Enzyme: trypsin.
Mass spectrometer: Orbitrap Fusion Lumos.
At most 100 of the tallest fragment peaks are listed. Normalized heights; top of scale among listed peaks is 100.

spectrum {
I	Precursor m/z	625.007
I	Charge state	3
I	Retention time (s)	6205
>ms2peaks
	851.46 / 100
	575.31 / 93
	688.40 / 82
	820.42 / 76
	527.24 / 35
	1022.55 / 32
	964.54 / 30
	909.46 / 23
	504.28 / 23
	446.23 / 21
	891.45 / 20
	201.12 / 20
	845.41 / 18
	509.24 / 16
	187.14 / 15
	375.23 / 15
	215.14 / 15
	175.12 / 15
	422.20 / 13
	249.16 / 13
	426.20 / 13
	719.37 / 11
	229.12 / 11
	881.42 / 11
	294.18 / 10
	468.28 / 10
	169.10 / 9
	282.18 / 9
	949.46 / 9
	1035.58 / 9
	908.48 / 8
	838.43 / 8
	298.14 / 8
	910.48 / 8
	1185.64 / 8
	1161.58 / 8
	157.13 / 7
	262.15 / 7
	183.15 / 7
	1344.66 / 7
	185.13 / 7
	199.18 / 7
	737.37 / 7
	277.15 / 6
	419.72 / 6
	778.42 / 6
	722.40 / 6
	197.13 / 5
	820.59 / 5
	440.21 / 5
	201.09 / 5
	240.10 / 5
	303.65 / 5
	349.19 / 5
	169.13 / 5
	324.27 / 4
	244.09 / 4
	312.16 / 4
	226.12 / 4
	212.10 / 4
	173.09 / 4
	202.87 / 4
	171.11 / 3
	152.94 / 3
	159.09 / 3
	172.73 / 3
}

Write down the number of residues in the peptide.
It contains 17 residues.

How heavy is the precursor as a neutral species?
The value is 1871.999 Da, the product of (m/z − 1.00728) and 3.

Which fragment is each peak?
157.13 internal-AL-CO; 169.10 b2; 173.09 internal-TA; 175.12 y1; 185.13 internal-AL; 187.14 internal-LT-CO; 197.13 internal-LT-H2O; 201.09 internal-AE; 201.12 internal-LS; 215.14 internal-LT; 249.16 internal-LY-CO; 262.15 y2; 277.15 internal-LY; 298.14 b3; 375.23 y3; 426.20 b4; 504.28 y4; 509.24 b5-H2O; 527.24 b5; 575.31 y5; 688.40 y6; 719.37 b7-H2O; 737.37 b7; 820.42 b8-H2O; 838.43 b8; 851.46 y7; 891.45 b9-H2O; 909.46 b9; 964.54 y8; 1022.55 b10; 1035.58 y9

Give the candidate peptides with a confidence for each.
PAEQTPLTALYLAELSR (high, 99%)

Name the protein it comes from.
Aldehyde dehydrogenase domain-containing protein (g.37477, A0A1B6H0R1, Cuerna arida), residues 208 to 224; it is shared, with other genes numbering 1.